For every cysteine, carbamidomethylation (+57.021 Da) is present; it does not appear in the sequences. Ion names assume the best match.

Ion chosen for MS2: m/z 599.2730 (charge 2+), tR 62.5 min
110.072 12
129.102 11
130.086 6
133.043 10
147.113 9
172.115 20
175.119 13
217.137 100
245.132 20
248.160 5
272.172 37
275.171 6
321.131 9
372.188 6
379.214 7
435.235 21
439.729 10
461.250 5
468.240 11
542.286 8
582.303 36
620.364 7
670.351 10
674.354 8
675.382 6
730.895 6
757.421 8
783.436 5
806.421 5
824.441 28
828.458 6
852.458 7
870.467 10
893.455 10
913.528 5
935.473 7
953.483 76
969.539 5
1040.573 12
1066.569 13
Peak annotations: 147.113 -> y1+, 275.171 -> y3+, 461.250 -> y4+, 675.382 -> y6+, 806.421 -> y7+, 893.455 -> y8+, 129.102 -> y1-H2O+, 130.086 -> y1-NH3+, 133.043 -> Imm-C(cam)
Proposed sequence: SGCSMTLWGAK
Reliability: 90%
Molecular formula: C50H80N14O16S2 | Calculated monoisotopic mass: 1196.5318 Da | Intensity explained: 12% | Bond coverage: 6 of 10 | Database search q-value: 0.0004 | Species: Phaffia rhodozyma

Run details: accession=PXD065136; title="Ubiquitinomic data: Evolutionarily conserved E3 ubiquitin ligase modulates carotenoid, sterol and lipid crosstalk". In terms of species, the sample is from Phaffia rhodozyma. Sample details: strain: CBS 6938; material: cells; time: 12 h culture; extract: K-ε-GG ubiquitin remnant peptide enrichment. Peptides were produced with trypsin as the protease. MS2 spectra: HCD, acquired on Q Exactive HF-X.